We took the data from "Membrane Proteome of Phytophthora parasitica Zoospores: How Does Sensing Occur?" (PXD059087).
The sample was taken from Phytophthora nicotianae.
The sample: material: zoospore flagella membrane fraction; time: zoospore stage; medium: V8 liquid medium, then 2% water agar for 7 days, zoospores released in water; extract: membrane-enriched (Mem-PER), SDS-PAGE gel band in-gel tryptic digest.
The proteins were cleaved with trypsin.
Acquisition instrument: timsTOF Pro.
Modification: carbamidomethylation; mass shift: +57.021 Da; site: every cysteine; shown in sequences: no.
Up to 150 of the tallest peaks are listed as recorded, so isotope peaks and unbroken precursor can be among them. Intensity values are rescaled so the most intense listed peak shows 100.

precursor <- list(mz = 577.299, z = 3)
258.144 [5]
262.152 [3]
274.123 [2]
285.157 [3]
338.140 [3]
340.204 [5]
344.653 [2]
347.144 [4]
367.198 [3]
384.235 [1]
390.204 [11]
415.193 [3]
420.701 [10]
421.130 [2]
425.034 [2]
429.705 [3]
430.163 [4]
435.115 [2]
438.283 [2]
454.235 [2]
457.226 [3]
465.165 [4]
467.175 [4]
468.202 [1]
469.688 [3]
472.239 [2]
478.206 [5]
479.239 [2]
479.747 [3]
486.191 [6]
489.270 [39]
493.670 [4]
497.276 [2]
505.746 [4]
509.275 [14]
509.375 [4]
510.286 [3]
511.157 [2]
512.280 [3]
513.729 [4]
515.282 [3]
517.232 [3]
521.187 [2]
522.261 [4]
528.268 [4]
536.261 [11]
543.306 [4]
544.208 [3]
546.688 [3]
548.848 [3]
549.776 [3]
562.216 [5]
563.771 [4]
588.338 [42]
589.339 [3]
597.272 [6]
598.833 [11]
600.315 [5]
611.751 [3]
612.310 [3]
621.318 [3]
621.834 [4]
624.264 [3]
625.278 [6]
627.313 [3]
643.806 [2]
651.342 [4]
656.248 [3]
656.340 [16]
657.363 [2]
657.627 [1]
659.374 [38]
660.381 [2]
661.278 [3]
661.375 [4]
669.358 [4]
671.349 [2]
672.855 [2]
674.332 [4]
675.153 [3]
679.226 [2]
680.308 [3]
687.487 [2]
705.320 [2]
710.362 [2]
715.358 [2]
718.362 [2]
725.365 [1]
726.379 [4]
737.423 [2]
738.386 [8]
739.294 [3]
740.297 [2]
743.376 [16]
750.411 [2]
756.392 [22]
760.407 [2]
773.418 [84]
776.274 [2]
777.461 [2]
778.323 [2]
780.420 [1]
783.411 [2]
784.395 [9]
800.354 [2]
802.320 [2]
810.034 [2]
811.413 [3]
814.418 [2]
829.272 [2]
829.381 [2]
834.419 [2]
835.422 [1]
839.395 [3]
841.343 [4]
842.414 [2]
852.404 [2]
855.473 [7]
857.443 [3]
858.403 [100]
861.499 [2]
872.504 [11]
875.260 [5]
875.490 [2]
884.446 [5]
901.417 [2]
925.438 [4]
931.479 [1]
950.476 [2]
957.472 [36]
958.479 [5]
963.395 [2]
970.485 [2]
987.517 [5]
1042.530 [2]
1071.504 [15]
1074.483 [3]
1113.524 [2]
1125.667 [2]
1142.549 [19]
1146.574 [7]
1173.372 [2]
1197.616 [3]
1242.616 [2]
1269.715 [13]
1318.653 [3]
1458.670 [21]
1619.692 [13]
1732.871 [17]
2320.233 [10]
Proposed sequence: KPAPDFSN[Deamidated]VNAVVNEK
Estimated confidence: 99%
Modified residues: deamidation on N8 | Molecular formula: C76H120N20O26 | Monoisotopic mass: 1728.8683 Da | Explained intensity: 55% | Bond coverage: 9 of 15 | Measured neutral mass: 1728.875 Da
Matched peaks: y2-H2O at 258.144; int. VNA at 285.157; y3 at 390.204; b8-H2O(2+) at 420.701; b8(2+) at 429.705; int. DFSN[Deamidated] at 465.165; y4-NH3 at 472.239; b9(2+) at 479.239; y4 at 489.270; b5 at 509.275; b10(2+) at 536.261; int. PDFSN[Deamidated] at 562.216; y5 at 588.338; y5 isotope at 589.339; b12-H2O(2+) at 612.310; b12(2+) at 621.318; b6 at 656.340; y6 at 659.374; y6 isotope at 660.381; b7-H2O at 725.365; b7 at 743.376; y7-NH3 at 756.392; y7 at 773.418; b8 at 858.403; b9 at 957.472; b9 isotope at 958.479; y9-NH3 at 970.485; y9 at 987.517; b10 at 1071.504; b11 at 1142.549